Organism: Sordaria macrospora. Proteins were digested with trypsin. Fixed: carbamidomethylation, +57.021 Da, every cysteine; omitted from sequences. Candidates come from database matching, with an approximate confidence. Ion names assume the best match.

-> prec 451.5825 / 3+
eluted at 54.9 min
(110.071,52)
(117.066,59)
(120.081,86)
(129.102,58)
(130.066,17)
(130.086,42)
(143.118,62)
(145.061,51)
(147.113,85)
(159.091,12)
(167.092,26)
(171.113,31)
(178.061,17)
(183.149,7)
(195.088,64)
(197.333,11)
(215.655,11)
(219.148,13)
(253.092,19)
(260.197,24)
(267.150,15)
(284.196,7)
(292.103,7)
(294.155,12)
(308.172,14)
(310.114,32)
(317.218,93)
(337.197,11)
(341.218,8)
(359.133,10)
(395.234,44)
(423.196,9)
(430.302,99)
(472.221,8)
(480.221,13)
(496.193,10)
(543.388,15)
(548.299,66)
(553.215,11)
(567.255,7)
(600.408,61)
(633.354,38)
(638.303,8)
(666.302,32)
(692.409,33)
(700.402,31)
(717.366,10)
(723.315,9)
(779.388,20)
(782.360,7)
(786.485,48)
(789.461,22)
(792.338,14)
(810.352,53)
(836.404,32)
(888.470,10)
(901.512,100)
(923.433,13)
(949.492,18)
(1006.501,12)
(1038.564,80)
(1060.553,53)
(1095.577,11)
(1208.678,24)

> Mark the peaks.
y1: 147.11
y2: 260.20
y3: 317.22
y4: 430.30
y4++: 215.66
y5: 543.39
y6: 600.41
y7: 786.49
y8: 901.51
y9: 1038.56
y10++: 548.30
y11: 1208.68
y12++: 633.35
b2: 145.06
b6: 567.26
b8: 810.35
b9: 923.43
y1-H2O: 129.10
y1-NH3: 130.09
b8-H2O: 792.34
a2: 117.07
a8: 782.36
int GI-CO: 143.12
int GH-CO: 167.09
int GI: 171.11
int GH: 195.09
int HD: 253.09
int GII: 284.20
int IGH: 308.17
int GHD: 310.11
int GIIG: 341.22
int DWG: 359.13
int IGHD: 423.20
int DWGI: 472.22
int GHDW: 496.19
imm H: 110.07
imm W: 159.09

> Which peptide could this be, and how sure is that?
SGIGHDWGIIGLK
Chance of being right: 0.99
Other possibilities: none in contention